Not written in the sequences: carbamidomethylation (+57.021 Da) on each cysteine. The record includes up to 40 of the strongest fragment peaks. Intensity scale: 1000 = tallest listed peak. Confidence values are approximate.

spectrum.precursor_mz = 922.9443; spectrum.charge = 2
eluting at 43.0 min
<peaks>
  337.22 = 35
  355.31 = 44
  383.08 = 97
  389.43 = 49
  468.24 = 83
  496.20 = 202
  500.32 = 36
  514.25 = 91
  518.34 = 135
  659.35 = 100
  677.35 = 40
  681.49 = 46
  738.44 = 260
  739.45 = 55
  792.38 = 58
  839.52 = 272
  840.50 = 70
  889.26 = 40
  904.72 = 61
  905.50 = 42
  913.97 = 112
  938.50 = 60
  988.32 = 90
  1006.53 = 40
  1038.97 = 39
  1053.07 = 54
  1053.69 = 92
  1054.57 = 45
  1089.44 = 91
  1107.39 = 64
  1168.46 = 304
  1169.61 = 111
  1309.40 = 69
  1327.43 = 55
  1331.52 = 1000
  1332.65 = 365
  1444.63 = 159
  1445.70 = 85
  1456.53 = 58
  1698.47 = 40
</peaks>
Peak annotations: 389.43 (y3), 518.34 (y4), 681.49 (y5), 738.44 (y6), 839.52 (y7), 938.50 (y8), 1053.69 (y9), 1168.46 (y10), 1331.52 (y11), 1444.63 (y12), 514.25 (b5), 677.35 (b6), 792.38 (b7), 1006.53 (b9), 1107.39 (b10), 1327.43 (b12), 1456.53 (b13), 500.32 (y4-H2O), 383.08 (b4-H2O), 496.20 (b5-H2O), 659.35 (b6-H2O), 889.26 (b8-H2O), 988.32 (b9-H2O), 1089.44 (b10-H2O), 1309.40 (b12-H2O), 913.97 (p-H2O^2), 739.45 (y6 isotope), 840.50 (y7 isotope), 1054.57 (y9 isotope), 1169.61 (y10 isotope), 1332.65 (y11 isotope), 1445.70 (y12 isotope)
Peptide: EGTLIYDDVTGYELEK
Confidence: 0.99
Alternative assignments: none close
PTMs: none
Molecular formula: C82H125N17O31
Calculated monoisotopic mass: 1843.8727 Da
Precursor error: +0.7 ppm
Matched intensity: 92%
Protein match: Nitrogenase protein alpha chain (nifD, Q1M7Z3)
Precursor neutral mass: 1843.874 Da

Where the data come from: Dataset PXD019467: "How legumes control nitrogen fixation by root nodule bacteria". The sample derives from Rhizobium johnstonii 3841. The proteins were cleaved with trypsin. Measured on LTQ Orbitrap (CID). Fragments were measured at unit resolution, so match them within 0.5 m/z.